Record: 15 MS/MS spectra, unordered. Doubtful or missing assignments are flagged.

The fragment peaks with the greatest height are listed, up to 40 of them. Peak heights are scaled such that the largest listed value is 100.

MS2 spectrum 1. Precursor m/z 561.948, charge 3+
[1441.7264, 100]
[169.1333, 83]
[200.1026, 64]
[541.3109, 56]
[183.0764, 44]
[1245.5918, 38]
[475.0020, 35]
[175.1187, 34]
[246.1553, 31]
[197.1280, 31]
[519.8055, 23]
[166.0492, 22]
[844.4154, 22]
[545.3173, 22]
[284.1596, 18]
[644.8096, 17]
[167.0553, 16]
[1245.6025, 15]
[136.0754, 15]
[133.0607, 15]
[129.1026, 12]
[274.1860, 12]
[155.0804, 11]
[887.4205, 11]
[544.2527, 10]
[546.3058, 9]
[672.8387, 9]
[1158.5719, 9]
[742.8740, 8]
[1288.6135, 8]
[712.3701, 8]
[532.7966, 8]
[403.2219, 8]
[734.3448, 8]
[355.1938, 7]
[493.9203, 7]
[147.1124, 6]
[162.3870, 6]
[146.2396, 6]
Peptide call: not identified

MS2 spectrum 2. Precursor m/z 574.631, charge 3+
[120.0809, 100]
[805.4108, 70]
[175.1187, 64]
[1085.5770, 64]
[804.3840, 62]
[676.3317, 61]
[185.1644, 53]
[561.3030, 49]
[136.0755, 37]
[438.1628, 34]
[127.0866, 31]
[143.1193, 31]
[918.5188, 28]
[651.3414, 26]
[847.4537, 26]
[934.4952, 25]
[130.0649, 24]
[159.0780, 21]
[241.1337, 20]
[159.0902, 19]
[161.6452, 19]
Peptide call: VH[Carbamidomethyl]PSVEVIQDSGELR (15%); alternatively [Carbamidomethyl]-VHPSVEVIQDSGELR (15%); alternatively VHPSVE[Carbamidomethyl]VIQDSGELR (10%)
Positional isomers that this scan does not fully resolve.
Fragment ions for the leading candidate: y1 175.1187, y5 561.3030, y6 676.3317, y7 804.3840, b7 805.4108, b8 918.5188

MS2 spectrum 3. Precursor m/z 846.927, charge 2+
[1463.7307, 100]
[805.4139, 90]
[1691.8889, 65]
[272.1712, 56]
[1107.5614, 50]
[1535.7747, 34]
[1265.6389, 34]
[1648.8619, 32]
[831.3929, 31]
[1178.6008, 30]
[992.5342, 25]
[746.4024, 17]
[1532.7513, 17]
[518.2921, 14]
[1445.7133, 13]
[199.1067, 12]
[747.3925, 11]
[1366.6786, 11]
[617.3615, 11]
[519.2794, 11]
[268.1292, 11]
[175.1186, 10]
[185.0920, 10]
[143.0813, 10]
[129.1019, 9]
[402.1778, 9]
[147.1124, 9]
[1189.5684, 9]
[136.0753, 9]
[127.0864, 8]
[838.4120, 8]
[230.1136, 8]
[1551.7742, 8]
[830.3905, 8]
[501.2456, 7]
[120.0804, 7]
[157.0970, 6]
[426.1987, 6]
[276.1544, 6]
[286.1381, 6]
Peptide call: AASPTSAN[Deamidated]FVEVGQSVK (99%)
Mods: deamidation on N8; Molecular formula: C73H117N19O27; Bond coverage: 11 of 16; From protein: Biotin carboxyl carrier protein of acetyl-CoA carboxylase (accB, P37799)
Fragment ions: imm(F) 120.0804, y1-H2O 129.1019, b2 143.0813, y1 147.1124, int(VG) 157.0970, int(SP) 185.0920, int(PT) 199.1067, b3 230.1136, int(SPT-H2O) 268.1292, int(SPT) 286.1381, y5 518.2921, y6 617.3615, y7 746.4024, p-NH3^2 838.4120, y9 992.5342, y10 1107.5614, y11 1178.6008, y12 1265.6389, y13 1366.6786, y14-H2O 1445.7133, y14 1463.7307, y15-H2O 1532.7513

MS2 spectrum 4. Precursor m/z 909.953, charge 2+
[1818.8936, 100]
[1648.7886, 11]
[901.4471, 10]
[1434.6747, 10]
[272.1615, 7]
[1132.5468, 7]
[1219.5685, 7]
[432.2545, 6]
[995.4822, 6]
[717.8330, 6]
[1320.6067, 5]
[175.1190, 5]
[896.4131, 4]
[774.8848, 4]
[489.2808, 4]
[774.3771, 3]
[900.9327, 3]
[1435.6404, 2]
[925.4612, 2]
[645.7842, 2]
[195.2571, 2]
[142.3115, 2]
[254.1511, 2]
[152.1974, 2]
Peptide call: GITINTSHVEYD[Carbamidomethyl]SAVR (40%); alternatively GITINTSHVE[Carbamidomethyl]YDSAVR (30%)
Positional isomers that this scan does not fully resolve.
Fragment ions for the leading candidate: y1 175.1190, b3-H2O 254.1511, b3 272.1615, y4 432.2545, y12^2 717.8330, y13^2 774.3771, y13^2 isotope 774.8848, y7 896.4131, p-H2O^2 900.9327, p-NH3^2 901.4471, y8 995.4822, y9 1132.5468, y10 1219.5685, y11 1320.6067, y12 1434.6747, y14 1648.7886, p 1818.8936

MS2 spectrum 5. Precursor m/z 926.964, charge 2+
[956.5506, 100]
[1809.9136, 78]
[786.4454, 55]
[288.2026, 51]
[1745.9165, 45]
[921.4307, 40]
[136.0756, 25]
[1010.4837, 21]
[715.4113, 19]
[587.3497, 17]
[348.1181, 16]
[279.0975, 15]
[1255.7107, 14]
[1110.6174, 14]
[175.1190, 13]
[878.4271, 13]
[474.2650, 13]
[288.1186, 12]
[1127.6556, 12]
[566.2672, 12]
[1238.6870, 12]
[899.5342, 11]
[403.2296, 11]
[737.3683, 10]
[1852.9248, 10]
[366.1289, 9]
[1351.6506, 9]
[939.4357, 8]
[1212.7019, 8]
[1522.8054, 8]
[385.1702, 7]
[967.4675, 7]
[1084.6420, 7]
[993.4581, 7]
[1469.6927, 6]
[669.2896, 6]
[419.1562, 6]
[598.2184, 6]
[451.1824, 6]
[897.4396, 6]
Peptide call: TGEYM[Oxidation]QK[Carbamyl]GIAQLADLR (90%)
Mods: oxidation on M5 and carbamylation on K7; Molecular formula: C78H129N23O27S; Bond coverage: 13 of 15
Fragment ions: imm(Y) 136.0756, y1 175.1190, b3 288.1186, y2 288.2026, y3 403.2296, b4 451.1824, y4 474.2650, y5 587.3497, b5 598.2184, y6 715.4113, y7 786.4454, y8 899.5342, y9 956.5506, y10-NH3 1110.6174, y10 1127.6556, y11-NH3 1238.6870, y11 1255.7107, p 1852.9248

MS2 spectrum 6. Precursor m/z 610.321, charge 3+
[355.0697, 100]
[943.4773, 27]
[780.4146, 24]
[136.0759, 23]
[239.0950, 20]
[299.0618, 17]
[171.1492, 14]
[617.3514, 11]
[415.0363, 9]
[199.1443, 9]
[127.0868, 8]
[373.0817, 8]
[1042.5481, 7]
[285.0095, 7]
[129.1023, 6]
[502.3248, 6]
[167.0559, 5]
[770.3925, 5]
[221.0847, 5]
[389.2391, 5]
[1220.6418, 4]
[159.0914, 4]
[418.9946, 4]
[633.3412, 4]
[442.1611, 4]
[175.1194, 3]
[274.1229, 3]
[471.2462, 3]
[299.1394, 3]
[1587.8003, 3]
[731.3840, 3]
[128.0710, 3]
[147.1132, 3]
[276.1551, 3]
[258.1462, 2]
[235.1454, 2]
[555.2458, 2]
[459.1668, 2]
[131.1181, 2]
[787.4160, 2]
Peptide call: VVLC[Carbamidomethyl]SGK[Carbamyl]VYYDLLEK (90%)
Mods: carbamidomethylation on C4 and carbamylation on K7; Molecular formula: C83H133N19O25S; Bond coverage: 9 of 14
Fragment ions: y1-H2O 129.1023, imm(Y) 136.0759, y1 147.1132, a2 171.1492, b2 199.1443, y2-H2O 258.1462, y2 276.1551, y3 389.2391, int(YYD) 442.1611, int(DLLE) 471.2462, y4 502.3248, int(YYDL) 555.2458, y5 617.3514, b7-NH3 770.3925, y6 780.4146, b7 787.4160, y7 943.4773, y8 1042.5481

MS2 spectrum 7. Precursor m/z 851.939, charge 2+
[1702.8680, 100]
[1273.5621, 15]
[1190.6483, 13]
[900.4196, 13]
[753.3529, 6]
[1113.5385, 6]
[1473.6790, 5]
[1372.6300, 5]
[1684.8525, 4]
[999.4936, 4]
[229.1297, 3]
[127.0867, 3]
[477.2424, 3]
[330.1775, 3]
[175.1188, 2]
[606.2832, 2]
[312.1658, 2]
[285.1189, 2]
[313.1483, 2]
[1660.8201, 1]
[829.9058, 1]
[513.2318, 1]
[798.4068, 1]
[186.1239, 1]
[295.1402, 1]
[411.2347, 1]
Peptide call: [Formyl]-QQLDLYVC[Carbamidomethyl]QRPVR (40%)
Fragment ions: y1 175.1188, b2 285.1189, b4 513.2318, y6-NH3 798.4068, y9 1190.6483, p 1702.8680

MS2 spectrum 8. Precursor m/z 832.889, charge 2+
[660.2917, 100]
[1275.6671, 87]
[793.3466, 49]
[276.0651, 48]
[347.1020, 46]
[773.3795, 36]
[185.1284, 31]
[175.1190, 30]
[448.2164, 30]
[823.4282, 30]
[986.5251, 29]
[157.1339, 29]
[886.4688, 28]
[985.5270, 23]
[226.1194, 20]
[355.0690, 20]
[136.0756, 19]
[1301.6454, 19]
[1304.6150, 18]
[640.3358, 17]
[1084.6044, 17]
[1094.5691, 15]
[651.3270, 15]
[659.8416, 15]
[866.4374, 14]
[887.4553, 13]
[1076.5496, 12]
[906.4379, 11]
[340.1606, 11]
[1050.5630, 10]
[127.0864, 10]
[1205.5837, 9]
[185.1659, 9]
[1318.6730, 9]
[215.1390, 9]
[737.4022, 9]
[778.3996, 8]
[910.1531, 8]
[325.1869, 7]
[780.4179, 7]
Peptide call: C[Carbamidomethyl]DAPQNLEDLYK[Carbamyl]R (35%)
Fragment ions: imm(Y) 136.0756, y1 175.1190, b2 276.0651, int(PQN) 340.1606, b3 347.1020, y10-NH3^2 651.3270, y10^2 659.8416, y6 866.4374, y10-NH3 1301.6454, y10 1318.6730

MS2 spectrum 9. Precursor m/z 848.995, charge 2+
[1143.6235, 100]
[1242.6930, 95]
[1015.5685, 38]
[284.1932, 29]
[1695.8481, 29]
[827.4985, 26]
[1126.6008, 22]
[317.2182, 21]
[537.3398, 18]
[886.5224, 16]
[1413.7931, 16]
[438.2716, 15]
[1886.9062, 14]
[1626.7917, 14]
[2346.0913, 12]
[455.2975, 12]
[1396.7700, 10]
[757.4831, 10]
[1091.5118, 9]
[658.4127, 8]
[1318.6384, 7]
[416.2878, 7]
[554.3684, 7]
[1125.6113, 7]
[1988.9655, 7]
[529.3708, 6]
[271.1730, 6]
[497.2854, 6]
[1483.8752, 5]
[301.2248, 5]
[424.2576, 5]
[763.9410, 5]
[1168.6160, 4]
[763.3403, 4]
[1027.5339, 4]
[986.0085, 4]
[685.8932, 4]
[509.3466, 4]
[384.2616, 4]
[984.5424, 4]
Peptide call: GIIK[Carbamyl]VQEEVEIVGIK (90%)
Mods: carbamylation on K4; Molecular formula: C76H133N19O24; Bond coverage: 11 of 14; From protein: Elongation factor Tu (tufA, P09591)
Fragment ions: b3 284.1932, y3 317.2182, int(IK[Carbamyl]V) 384.2616, y4 416.2878, b4-NH3 438.2716, b4 455.2975, y5 529.3708, b5-NH3 537.3398, b5 554.3684, y6 658.4127, y7 757.4831, y13^2 763.9410, y8 886.5224, y9 1015.5685, y10-H2O 1125.6113, y10-NH3 1126.6008, y10 1143.6235, b10 1168.6160, y11 1242.6930, y12-NH3 1396.7700, y12 1413.7931

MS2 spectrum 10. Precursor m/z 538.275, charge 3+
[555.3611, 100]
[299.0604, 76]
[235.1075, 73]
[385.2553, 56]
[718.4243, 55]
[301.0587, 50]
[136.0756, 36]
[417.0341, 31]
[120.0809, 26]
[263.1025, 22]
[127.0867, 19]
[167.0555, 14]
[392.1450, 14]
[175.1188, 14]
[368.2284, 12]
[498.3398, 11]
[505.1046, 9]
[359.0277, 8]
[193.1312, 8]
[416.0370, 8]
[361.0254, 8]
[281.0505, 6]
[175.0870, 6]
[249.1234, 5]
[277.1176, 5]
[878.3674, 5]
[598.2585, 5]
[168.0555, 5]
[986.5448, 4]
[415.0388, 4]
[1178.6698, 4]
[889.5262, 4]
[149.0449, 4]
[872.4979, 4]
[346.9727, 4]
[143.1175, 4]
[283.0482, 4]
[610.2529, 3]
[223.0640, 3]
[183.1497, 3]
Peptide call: DFEFANK[Carbamyl]YGLPIR (90%)
Mods: carbamylation on K7; Molecular formula: C75H109N19O21; Bond coverage: 9 of 12; From protein: Leucine--tRNA ligase (leuS, Q9HX33)
Fragment ions: imm(F) 120.0809, imm(Y) 136.0756, y1 175.1188, y3^2 193.1312, a2 235.1075, int(FE-CO) 249.1234, b2 263.1025, int(FE) 277.1176, y3-NH3 368.2284, y3 385.2553, b3 392.1450, y4 498.3398, y5 555.3611, b5 610.2529, y6 718.4243, y7-NH3 872.4979, b7-NH3 878.3674, y7 889.5262, y8-NH3 986.5448

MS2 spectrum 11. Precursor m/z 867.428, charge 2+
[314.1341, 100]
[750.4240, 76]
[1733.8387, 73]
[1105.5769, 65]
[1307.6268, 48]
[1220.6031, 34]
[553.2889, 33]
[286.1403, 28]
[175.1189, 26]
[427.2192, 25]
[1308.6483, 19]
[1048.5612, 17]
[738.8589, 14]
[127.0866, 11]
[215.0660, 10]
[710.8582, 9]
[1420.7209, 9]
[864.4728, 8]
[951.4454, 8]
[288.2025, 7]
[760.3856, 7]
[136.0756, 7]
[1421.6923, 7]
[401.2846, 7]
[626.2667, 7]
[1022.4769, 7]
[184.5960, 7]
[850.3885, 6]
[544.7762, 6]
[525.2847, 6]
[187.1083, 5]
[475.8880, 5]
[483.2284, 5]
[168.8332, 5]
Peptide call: [Formyl]-GEVISDGPSNPHDILR (85%)
Mods: formylation on the N-terminus; Molecular formula: C73H116N22O27; Bond coverage: 11 of 15; From protein: DNA-directed RNA polymerase subunit beta' (rpoC, Q9HWC9)
Fragment ions: y1 175.1189, b2 215.0660, a3 286.1403, y2 288.2025, b3 314.1341, y3 401.2846, b4 427.2192, y10-NH3^2 544.7762, y10^2 553.2889, y13^2 710.8582, y6 750.4240, y14^2 760.3856, y7 864.4728, y9 1048.5612, y10 1105.5769, y11 1220.6031, y12 1307.6268, y13 1420.7209, p 1733.8387

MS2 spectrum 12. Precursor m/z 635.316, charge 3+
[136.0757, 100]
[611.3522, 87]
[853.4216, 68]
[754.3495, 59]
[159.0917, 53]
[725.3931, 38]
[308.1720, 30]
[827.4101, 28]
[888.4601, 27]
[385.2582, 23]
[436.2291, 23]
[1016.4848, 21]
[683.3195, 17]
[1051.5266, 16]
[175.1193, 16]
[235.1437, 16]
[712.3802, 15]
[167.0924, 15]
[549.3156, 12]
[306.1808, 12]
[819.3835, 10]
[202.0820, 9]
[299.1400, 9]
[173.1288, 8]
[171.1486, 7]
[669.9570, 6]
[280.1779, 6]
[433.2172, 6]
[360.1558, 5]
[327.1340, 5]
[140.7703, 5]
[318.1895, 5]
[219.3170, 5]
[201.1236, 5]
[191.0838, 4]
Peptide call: H[Carbamidomethyl]LPDYAVYYNPEPLR (65%); alternatively [Carbamidomethyl]-HLPDYAVYYNPEPLR (5%)
Positional isomers that this scan does not fully resolve.
Fragment ions for the leading candidate: imm(Y) 136.0757, a1 167.0924, y1 175.1193, a2 280.1779, int(YY-CO) 299.1400, y5^2 306.1808, b2 308.1720, int(YY) 327.1340, y3 385.2582, y5 611.3522, b5 683.3195, y6 725.3931, b6 754.3495, b7 853.4216, y7 888.4601, b8 1016.4848, y8 1051.5266

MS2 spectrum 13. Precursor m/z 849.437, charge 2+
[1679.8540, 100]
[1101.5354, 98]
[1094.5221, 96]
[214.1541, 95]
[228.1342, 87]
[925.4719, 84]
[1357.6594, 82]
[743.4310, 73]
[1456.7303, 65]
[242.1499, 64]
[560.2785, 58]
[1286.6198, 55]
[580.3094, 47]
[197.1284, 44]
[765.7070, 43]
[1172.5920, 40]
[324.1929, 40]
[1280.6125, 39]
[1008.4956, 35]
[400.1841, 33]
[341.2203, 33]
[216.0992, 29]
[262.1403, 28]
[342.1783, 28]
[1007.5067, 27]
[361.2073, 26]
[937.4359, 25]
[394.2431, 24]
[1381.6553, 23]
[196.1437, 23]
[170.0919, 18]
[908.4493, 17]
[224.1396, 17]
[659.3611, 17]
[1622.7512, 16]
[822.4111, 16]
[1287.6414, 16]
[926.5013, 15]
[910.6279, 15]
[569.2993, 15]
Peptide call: QIVANAGD[Carbamidomethyl]EPSVVVDK (45%); alternatively QIVANAGDE[Carbamidomethyl]PSVVVDK (30%)
Positional isomers that this scan does not fully resolve.
Fragment ions for the leading candidate: a2 214.1541, b2-H2O 224.1396, b2 242.1499, y2 262.1403, b3-NH3 324.1929, b3 341.2203, y3 361.2073, b4-H2O 394.2431, b6-NH3 580.3094, y7 743.4310, b9-H2O 937.4359, y10 1101.5354, y11 1172.5920, y12 1286.6198, y13 1357.6594, y14 1456.7303

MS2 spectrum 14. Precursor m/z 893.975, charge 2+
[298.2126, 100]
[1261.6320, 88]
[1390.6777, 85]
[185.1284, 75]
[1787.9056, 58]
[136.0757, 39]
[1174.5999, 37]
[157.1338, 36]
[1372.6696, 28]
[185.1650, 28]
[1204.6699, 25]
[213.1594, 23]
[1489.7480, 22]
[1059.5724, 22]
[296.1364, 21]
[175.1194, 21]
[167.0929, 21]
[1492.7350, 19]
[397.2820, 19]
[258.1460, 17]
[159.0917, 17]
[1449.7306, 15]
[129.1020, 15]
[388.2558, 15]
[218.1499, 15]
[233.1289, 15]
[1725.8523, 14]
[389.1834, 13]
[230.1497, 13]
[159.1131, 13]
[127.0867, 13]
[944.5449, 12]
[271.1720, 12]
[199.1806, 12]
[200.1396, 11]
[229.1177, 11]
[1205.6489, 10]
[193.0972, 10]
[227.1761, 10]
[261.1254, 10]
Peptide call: AILVESN[Deamidated]DELNSLAVAK (99%)
Mods: deamidation on N7; Molecular formula: C77H131N19O29; Bond coverage: 9 of 16; From protein: Electron transfer flavoprotein subunit beta (etfB, Q9HZP6)
Fragment ions: y1-H2O 129.1020, a2 157.1338, b2 185.1284, int(LV-CO) 185.1650, int(IL-CO) 199.1806, y2-H2O 200.1396, int(LV) 213.1594, y2 218.1499, int(IL) 227.1761, int(VE) 229.1177, b3 298.2126, y4 388.2558, b4 397.2820, y9 944.5449, y10 1059.5724, y11 1174.5999, y12 1261.6320, y13-H2O 1372.6696, y13 1390.6777, y14 1489.7480

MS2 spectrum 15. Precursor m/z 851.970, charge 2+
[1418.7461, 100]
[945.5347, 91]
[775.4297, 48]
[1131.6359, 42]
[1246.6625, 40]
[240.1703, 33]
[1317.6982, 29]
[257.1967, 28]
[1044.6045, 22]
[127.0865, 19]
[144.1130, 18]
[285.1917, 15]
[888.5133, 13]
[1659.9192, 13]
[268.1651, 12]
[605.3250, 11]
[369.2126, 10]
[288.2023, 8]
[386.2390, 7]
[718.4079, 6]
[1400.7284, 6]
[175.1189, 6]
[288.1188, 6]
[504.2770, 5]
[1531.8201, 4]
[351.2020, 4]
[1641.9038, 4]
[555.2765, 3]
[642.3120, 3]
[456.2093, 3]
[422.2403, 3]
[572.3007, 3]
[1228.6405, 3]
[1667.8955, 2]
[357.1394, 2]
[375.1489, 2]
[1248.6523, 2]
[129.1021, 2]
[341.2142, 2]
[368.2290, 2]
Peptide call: K[Carbamyl]ITADSVGLGLTSELR (80%); alternatively [Carbamyl]-KITADSVGLGLTSELR (5%)
Positional isomers that this scan does not fully resolve.
From protein: Arginine deiminase (arcA, P13981)
Fragment ions for the leading candidate: a1 144.1130, y1 175.1189, a2 257.1967, b2-NH3 268.1651, b2 285.1917, int(TAD) 288.1188, y2 288.2023, b3-H2O 368.2290, b3-NH3 369.2126, int(TADS) 375.1489, b3 386.2390, y4 504.2770, b5-NH3 555.2765, b5 572.3007, y5 605.3250, b6-NH3 642.3120, y6 718.4079, y7 775.4297, y8 888.5133, y9 945.5347, y10 1044.6045, y11 1131.6359, y12-H2O 1228.6405, y12 1246.6625, y13 1317.6982, y14-H2O 1400.7284, y14 1418.7461, y15 1531.8201

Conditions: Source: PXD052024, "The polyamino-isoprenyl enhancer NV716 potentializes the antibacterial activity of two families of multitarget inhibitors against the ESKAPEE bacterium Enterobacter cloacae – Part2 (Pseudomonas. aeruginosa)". The material is from Pseudomonas aeruginosa BWHPSA046. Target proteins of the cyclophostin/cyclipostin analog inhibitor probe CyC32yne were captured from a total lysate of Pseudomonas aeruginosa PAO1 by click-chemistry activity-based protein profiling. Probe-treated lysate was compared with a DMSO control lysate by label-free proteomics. The peptides result from digestion with trypsin. Mass spectrometer used: Q Exactive Plus. Peaks come from MaxQuant's processed lists, in which most multiply charged fragments are given as 1+.